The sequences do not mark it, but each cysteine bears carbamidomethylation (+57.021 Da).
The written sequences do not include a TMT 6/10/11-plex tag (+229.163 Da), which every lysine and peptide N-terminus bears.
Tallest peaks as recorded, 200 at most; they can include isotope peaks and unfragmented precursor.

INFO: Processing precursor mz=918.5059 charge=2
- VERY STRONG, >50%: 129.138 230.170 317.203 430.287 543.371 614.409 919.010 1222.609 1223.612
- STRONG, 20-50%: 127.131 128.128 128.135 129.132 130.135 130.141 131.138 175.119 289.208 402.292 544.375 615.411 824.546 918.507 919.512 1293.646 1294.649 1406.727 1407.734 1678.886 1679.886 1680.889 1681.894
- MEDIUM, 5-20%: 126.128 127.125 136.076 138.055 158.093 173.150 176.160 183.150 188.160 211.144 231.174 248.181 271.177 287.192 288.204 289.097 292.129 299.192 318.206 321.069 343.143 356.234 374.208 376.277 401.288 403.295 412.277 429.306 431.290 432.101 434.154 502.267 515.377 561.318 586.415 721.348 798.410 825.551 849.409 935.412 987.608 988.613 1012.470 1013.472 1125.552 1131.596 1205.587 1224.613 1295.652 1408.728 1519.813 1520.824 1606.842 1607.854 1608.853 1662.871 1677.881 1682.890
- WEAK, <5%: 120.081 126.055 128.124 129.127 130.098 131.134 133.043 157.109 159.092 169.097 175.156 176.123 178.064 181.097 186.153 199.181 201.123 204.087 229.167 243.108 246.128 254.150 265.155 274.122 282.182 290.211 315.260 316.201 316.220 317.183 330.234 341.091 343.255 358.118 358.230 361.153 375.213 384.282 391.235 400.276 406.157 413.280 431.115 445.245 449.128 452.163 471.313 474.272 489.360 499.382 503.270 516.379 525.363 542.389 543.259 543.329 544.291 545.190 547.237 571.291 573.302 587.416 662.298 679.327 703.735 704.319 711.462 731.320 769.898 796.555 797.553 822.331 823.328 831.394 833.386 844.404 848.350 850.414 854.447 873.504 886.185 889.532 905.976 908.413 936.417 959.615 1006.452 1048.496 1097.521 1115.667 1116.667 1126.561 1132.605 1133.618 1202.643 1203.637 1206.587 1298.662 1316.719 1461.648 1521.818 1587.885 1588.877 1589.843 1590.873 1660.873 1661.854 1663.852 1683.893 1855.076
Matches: {"SILAPLYQCCIIR": "99%"}
PTMs: only the fixed ones
Molecular formula: C79[13C]4H139N20[15N]O21S2
Precursor error: -1.5 ppm
Backbone bonds with an ion: 12 of 12
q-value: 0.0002
Protein's organism: Homo sapiens
Precursor neutral mass: 1834.997 Da
Assignments:
543.371 b3
317.203 b1
430.287 b2
614.409 b4
230.170 tag ion
129.138 reporter
1222.609 y9
1223.612 y9 13C
127.131 reporter
402.292 a2
130.135 reporter
129.132 reporter
175.119 y1
128.135 reporter
131.138 reporter
1293.646 y10
1407.734 y11 13C
1294.649 y10 13C
128.128 reporter
1406.727 y11
824.546 b6
130.141 reporter
289.208 a1
918.507 parent 2+
544.375 b3 13C
615.411 b4 13C
127.125 reporter
431.290 b2 13C
126.128 reporter
515.377 a3
136.076 imm. Y
318.206 b1 13C
1224.613 y9 13C2
502.267 internal PLYQ
1520.824 y12 13C
987.608 b7
1519.813 y12
292.129 internal YQ
434.154 internal CCI
412.277 b2-H2O
183.150 internal PL-CO
1012.470 y7
825.551 b6 13C
561.318 y4
401.288 y3
211.144 internal PL
721.348 y5
403.295 a2 13C
1295.652 y10 13C2
321.069 internal CC
586.415 a4
374.208 internal PLY
231.174 tag ion 13C
1408.728 y11 13C2
288.204 y2
1125.552 y8
289.097 internal QC
988.613 b7 13C
1013.472 y7 13C
271.177 y2-NH3
1205.587 y9-NH3
849.409 y6
158.093 y1-NH3
711.462 b5
133.043 imm. C(cam)
274.122 internal CI
1521.818 y12 13C2
1126.561 y8 13C
1116.667 b8 13C
662.298 internal PLYQC
959.615 a7
1206.587 y9-NH3 13C
1115.667 b8
282.182 internal LAP
516.379 a3 13C
796.555 a6
822.331 internal PLYQCC
850.414 y6 13C
449.128 internal QCC
176.123 y1 13C
704.319 y5-NH3
452.163 internal YQC
169.097 internal AP
797.553 a6 13C
823.328 internal PLYQCC 13C
131.134 reporter
128.124 reporter
445.245 internal APLY
246.128 internal CI-CO
547.237 internal CCII
503.270 internal PLYQ 13C
157.109 y1-H2O
544.291 y4-NH3
290.211 a1 13C
525.363 b3-H2O
129.127 reporter
375.213 internal PLY 13C
413.280 b2-H2O 13C
587.416 a4 13C

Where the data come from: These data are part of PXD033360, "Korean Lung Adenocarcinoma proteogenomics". The specimen is from Homo sapiens. Sample conditions: material: lung tissue; clinical group: never-smoker lung adenocarcinoma without EGFR or ALK alteration; extract: tryptic peptides, high-pH reversed-phase fraction, global proteome; fraction: 3. Proteolysis was carried out with trypsin. The instrument was Q Exactive, and the fragmentation method was HCD.